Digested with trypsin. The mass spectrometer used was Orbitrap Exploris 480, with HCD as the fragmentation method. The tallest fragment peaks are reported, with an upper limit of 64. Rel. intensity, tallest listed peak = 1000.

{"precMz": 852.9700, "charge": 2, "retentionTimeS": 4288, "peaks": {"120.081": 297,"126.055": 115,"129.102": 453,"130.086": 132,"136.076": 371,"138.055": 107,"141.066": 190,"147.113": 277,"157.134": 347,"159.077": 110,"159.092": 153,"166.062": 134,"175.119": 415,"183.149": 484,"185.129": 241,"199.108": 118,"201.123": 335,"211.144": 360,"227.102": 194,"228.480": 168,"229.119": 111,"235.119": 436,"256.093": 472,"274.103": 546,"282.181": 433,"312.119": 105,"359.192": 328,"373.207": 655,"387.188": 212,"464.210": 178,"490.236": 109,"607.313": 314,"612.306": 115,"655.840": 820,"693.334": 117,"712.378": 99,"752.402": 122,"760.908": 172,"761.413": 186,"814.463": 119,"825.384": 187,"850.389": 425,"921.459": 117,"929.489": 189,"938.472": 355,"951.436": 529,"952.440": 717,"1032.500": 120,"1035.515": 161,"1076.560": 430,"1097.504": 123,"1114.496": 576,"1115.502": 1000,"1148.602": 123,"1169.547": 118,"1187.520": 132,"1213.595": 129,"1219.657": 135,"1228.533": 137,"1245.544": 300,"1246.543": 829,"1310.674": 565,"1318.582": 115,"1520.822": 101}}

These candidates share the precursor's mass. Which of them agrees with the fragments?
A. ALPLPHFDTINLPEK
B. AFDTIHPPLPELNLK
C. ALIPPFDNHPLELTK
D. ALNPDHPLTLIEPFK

The answer is ALPLPHFDTINLPEK, option A. b and y ions with a match: 14 for A, 1 for B, 7 for C and 4 for D.

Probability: 0.99
Fragment annotation:
mz,ion
120.081,immonium F
129.102,y1-H2O
130.086,y1-NH3
147.113,y1
157.134,a2
185.129,b2
282.181,b3
373.207,y3
607.313,y10(2+)
655.840,y11(2+)
712.378,y12(2+)
752.402,y13-NH3(2+)
760.908,y13(2+)
761.413,y13(2+)+i
814.463,y7
929.489,y8
1076.560,y9
1219.657,b11
1310.674,y11
1520.822,y13